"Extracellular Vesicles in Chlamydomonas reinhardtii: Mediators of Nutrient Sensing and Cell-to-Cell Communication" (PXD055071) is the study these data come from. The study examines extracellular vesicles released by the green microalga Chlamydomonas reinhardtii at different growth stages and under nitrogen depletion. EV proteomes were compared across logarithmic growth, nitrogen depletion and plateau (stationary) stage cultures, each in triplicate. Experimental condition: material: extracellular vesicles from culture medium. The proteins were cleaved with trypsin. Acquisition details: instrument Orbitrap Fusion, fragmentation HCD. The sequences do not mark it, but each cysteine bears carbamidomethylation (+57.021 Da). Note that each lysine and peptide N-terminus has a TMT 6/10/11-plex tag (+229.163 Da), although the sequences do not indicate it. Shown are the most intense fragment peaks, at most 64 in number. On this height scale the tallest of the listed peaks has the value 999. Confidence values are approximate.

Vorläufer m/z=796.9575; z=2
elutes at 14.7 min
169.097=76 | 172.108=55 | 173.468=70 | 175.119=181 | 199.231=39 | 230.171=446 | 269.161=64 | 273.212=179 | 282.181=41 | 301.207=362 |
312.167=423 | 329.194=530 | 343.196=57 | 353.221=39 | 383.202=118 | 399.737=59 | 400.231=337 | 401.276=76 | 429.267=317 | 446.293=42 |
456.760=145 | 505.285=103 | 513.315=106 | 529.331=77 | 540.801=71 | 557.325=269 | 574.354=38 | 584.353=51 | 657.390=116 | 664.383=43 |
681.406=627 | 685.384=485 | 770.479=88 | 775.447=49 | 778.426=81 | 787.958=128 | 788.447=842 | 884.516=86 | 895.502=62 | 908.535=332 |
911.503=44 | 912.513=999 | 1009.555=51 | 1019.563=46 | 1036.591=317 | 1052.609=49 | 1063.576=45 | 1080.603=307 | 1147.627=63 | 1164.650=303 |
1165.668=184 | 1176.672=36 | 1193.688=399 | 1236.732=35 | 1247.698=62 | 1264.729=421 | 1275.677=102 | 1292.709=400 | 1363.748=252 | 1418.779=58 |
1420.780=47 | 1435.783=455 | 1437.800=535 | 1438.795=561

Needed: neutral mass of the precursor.
The expression (m/z − 1.00728) × 2 evaluates to 1591.900 Da.

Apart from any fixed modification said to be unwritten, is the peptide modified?
Negative.

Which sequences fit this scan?
AQQQLNPALAPGR (near certain)

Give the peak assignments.
169.097 (int. PA), 175.119 (y1), 230.171 (tag ion), 273.212 (a1), 282.181 (int. PAL), 301.207 (b1), 312.167 (y3-NH3), 329.194 (y3), 353.221 (int. PALA), 383.202 (y4-NH3), 400.231 (y4), 401.276 (a2), 429.267 (b2), 513.315 (y5), 529.331 (a3), 557.325 (b3), 584.353 (y6), 657.390 (a4), 664.383 (y7-NH3), 681.406 (y7), 685.384 (b4), 778.426 (y8-NH3), 787.958 (precursor-H2O++), 788.447 (precursor-NH3++), 884.516 (a6), 908.535 (y9), 912.513 (b6), 1019.563 (y10-NH3), 1036.591 (y10), 1052.609 (a8), 1063.576 (b8-NH3), 1080.603 (b8), 1147.627 (y11-NH3), 1164.650 (y11), 1193.688 (b9), 1236.732 (a10), 1247.698 (b10-NH3), 1264.729 (b10), 1275.677 (y12-NH3), 1292.709 (y12)

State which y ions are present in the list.
y1, y3, y4, y5, y6, y7, y9, y10, y11 and y12.